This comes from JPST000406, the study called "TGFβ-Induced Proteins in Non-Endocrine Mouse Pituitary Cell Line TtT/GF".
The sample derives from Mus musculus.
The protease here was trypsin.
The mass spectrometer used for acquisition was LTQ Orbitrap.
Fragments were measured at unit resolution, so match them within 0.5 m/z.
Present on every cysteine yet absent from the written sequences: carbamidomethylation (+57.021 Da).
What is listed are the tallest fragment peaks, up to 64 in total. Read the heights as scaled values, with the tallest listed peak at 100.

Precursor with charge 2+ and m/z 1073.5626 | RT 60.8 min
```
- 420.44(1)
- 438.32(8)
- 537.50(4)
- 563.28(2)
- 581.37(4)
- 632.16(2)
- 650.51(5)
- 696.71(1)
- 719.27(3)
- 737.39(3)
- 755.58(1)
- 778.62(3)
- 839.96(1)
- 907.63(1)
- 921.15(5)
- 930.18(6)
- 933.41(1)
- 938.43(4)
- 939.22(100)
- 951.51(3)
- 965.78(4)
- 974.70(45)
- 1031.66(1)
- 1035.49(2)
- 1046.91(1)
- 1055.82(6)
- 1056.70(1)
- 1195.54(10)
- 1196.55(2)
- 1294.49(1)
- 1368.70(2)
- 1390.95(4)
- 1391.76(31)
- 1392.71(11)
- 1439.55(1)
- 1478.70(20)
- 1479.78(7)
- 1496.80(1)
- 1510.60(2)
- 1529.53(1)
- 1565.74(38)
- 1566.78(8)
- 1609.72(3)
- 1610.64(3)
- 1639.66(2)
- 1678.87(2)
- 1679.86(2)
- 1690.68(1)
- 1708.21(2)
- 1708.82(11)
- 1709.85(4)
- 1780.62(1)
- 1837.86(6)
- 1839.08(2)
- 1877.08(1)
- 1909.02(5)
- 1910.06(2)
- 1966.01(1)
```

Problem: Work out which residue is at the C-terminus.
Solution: R, that is, arginine.

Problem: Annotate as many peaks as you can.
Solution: 438.32 [y4], 537.50 [y5], 778.62 [y7], 1195.54 [y10], 1391.76 [y12], 1478.70 [y13], 1565.74 [y14], 1678.87 [y15], 939.22 [y17^2], 974.70 [y18^2], 581.37 [b6], 951.51 [b10], 1368.70 [b13], 1496.80 [b14], 1609.72 [b15], 1708.82 [b16], 1837.86 [b17], 1909.02 [b18], 1966.01 [b19], 930.18 [y17-18^2], 563.28 [b6-18], 737.39 [b8-18], 1196.55 [y10 iso1], 1392.71 [y12 iso1], 1566.78 [y14 iso1], 1610.64 [b15 iso1], 1679.86 [y15 iso1], 1709.85 [b16 iso1], 1910.06 [b18 iso1]

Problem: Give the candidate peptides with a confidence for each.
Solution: VVAPTISSPVCQEQLVEAGR[Label:13C(6)], firm